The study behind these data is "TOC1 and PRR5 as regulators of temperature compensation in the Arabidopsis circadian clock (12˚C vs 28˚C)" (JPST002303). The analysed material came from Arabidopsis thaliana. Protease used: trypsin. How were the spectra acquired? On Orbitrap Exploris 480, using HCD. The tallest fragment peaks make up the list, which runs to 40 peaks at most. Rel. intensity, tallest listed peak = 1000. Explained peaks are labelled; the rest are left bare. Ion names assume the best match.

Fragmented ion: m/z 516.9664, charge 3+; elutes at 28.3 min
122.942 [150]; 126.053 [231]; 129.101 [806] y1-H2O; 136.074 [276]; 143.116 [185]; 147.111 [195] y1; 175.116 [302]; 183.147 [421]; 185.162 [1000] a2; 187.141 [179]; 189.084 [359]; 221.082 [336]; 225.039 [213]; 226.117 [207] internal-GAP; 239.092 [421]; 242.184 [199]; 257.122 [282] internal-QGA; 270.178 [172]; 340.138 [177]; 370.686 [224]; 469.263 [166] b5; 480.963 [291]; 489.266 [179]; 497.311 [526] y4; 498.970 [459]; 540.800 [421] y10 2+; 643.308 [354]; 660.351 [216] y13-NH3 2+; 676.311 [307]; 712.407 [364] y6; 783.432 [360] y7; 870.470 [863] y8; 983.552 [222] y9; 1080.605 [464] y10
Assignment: LVQGAPISASQPRPK (99%)
Elemental formula: C68H117N21O20
Intensity explained: 53%
Bonds covered: 7 of 14
Precursor neutral mass: 1547.877 Da
Stretches of unproven order: L1-A5, S10-Q11, P12-P14